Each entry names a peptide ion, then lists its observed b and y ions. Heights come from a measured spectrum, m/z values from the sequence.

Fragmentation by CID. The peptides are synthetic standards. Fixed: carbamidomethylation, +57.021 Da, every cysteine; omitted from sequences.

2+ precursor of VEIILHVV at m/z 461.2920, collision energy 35
217.15, 57 "y2+";
229.12, 594 "b2+";
234.15, 8 "y4++";
290.69, 4 "y5++";
342.20, 201 "b3+";
347.24, 66 "y6++";
353.22, 35 "b6++";
354.21, 74 "y3+";
402.75, 281 "b7++";
411.76, 42 "y7++";
455.29, 28 "b4+";
467.30, 89 "y4+";
568.37, 39 "b5+";
580.38, 348 "y5+";
693.47, 999 "y6+";
705.43, 98 "b6+";
804.50, 147 "b7+";
822.51, 61 "y7+"

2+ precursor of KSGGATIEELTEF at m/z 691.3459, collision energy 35
216.13, 8 "b2+";
273.16, 9 "b3+";
295.13, 166 "y2+";
308.18, 5 "b7++";
330.18, 7 "b4+";
396.18, 247 "y3+";
401.21, 87 "b5+";
437.22, 43 "b9++";
493.76, 23 "b10++";
502.26, 128 "b6+";
509.26, 123 "y4+";
544.29, 99 "b11++";
608.81, 639 "b12++";
615.35, 547 "b7+";
638.30, 142 "y5+";
744.39, 282 "b8+";
767.35, 342 "y6+";
873.43, 277 "b9+";
880.43, 92 "y7+";
981.48, 77 "y8+";
986.52, 851 "b10+";
1052.51, 47 "y9+";
1087.56, 999 "b11+";
1109.54, 9 "y10+";
1166.56, 43 "y11+";
1216.61, 194 "b12+";
1253.59, 3 "y12+"

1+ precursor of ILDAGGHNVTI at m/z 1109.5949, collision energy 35
332.22, 1 "y3+";
342.20, 1 "b3+";
413.24, 1 "b4+";
446.26, 3 "y4+";
470.26, 3 "b5+";
527.28, 5 "b6+";
583.32, 43 "y5+";
640.34, 21 "y6+";
664.34, 183 "b7+";
697.36, 40 "y7+";
768.40, 145 "y8+";
778.38, 364 "b8+";
877.45, 999 "b9+";
883.43, 89 "y9+";
978.50, 317 "b10+";
996.51, 41 "y10+"

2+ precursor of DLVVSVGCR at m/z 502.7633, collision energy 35
175.12, 20 "y1+";
229.12, 362 "b2+";
246.12, 2 "y4++";
328.19, 598 "b3+";
335.15, 85 "y2+";
339.17, 13 "y6++";
388.71, 212 "y7++";
392.17, 554 "y3+";
427.26, 523 "b4+";
445.25, 6 "y8++";
491.24, 178 "y4+";
514.29, 84 "b5+";
578.27, 794 "y5+";
613.36, 169 "b6+";
670.38, 55 "b7+";
677.34, 999 "y6+";
776.41, 260 "y7+";
830.41, 25 "b8+"

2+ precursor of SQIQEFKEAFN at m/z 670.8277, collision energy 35
216.10, 139 "b2+";
280.13, 290 "y2+";
329.18, 116 "b3+";
351.17, 29 "y3+";
378.19, 3 "y6++";
431.23, 6 "b7++";
457.24, 72 "b4+";
480.21, 58 "y4+";
495.75, 27 "b8++";
506.74, 17 "y8++";
531.27, 169 "b9++";
563.28, 161 "y9++";
586.28, 239 "b5+";
604.80, 999 "b10++";
608.30, 323 "y5+";
627.31, 61 "y10++";
733.35, 285 "b6+";
755.37, 337 "y6+";
861.45, 84 "b7+";
884.41, 317 "y7+";
990.49, 127 "b8+";
1012.47, 259 "y8+";
1061.53, 841 "b9+";
1125.56, 265 "y9+";
1208.59, 469 "b10+"

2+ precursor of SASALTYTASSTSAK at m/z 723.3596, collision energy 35
218.15, 13 "y2+";
246.11, 11 "b3+";
305.18, 113 "y3+";
317.15, 37 "b4+";
326.17, 5 "y7++";
406.23, 163 "y4+";
430.23, 206 "b5+";
458.22, 15 "y9++";
493.26, 329 "y5+";
531.28, 208 "b6+";
565.29, 15 "y11++";
580.29, 579 "y6+";
644.33, 140 "y13++";
651.33, 487 "y7+";
679.84, 14 "y14++";
694.34, 147 "b7+";
752.38, 680 "y8+";
795.39, 148 "b8+";
866.43, 160 "b9+";
915.44, 824 "y9+";
953.46, 141 "b10+";
1016.49, 999 "y10+";
1040.49, 30 "b11+";
1129.57, 205 "y11+";
1141.54, 31 "b12+";
1200.61, 49 "y12+";
1228.57, 17 "b13+";
1287.64, 31 "y13+";
1299.61, 33 "b14+"

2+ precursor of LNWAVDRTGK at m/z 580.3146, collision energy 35
204.13, 52 "y2+";
228.13, 180 "b2+";
288.66, 12 "y5++";
305.18, 47 "y3+";
338.19, 22 "y6++";
414.21, 234 "b3+";
428.23, 7 "b7++";
461.28, 636 "y4+";
466.75, 999 "y8++";
485.25, 164 "b4+";
507.26, 51 "b9++";
523.77, 480 "y9++";
576.31, 35 "y5+";
584.32, 32 "b5+";
675.38, 629 "y6+";
699.35, 170 "b6+";
746.42, 789 "y7+";
855.45, 105 "b7+";
932.49, 524 "y8+";
956.49, 103 "b8+";
1013.52, 122 "b9+";
1046.54, 21 "y9+"

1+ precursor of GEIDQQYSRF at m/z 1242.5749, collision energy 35
409.22, 2 "y3+";
415.18, 4 "b4+";
543.24, 5 "b5+";
572.28, 20 "y4+";
671.30, 9 "b6+";
700.34, 15 "y5+";
828.40, 999 "y6+";
834.36, 17 "b7+";
921.39, 8 "b8+";
943.43, 23 "y7+";
1056.51, 294 "y8+";
1077.50, 126 "b9+";
1185.55, 6 "y9+"

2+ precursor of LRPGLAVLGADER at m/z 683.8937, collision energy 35
270.19, 46 "b2+";
304.16, 445 "y2+";
367.25, 1 "b3+";
419.19, 4 "y3+";
424.27, 1 "b4+";
439.28, 3 "b9++";
472.26, 2 "y9++";
490.23, 3 "y4+";
532.32, 1 "b11++";
537.35, 7 "b5+";
547.25, 23 "y5+";
549.30, 36 "y11++";
596.84, 4 "b12++";
608.39, 8 "b6+";
627.35, 12 "y12++";
660.33, 26 "y6+";
707.46, 17 "b7+";
759.40, 16 "y7+";
820.54, 25 "b8+";
830.44, 17 "y8+";
877.56, 8 "b9+";
943.52, 5 "y9+";
948.60, 19 "b10+";
1000.54, 5 "y10+";
1063.63, 999 "b11+";
1097.59, 257 "y11+";
1192.67, 58 "b12+"

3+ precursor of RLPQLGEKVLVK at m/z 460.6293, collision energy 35
147.11, 208 "y1+";
180.14, 1 "y3++";
184.13, 18 "b3++";
246.18, 114 "y2+";
248.16, 79 "b4++";
270.19, 272 "b2+";
293.72, 38 "y5++";
304.70, 41 "b5++";
333.21, 57 "b6++";
358.24, 18 "y6++";
359.27, 95 "y3+";
367.25, 34 "b3+";
386.75, 278 "y7++";
397.73, 13 "b7++";
443.29, 249 "y8++";
458.33, 2 "y4+";
495.30, 999 "b4+";
507.32, 11 "y9++";
511.31, 335 "b9++";
555.85, 129 "y10++";
567.85, 344 "b10++";
586.43, 159 "y5+";
608.39, 508 "b5+";
612.39, 36 "y11++";
617.39, 425 "b11++";
665.41, 109 "b6+";
715.47, 122 "y6+";
772.49, 429 "y7+";
794.45, 395 "b7+";
885.58, 92 "y8+";
922.55, 51 "b8+";
1013.64, 4 "y9+";
1021.62, 32 "b9+";
1110.69, 5 "y10+";
1134.70, 3 "b10+"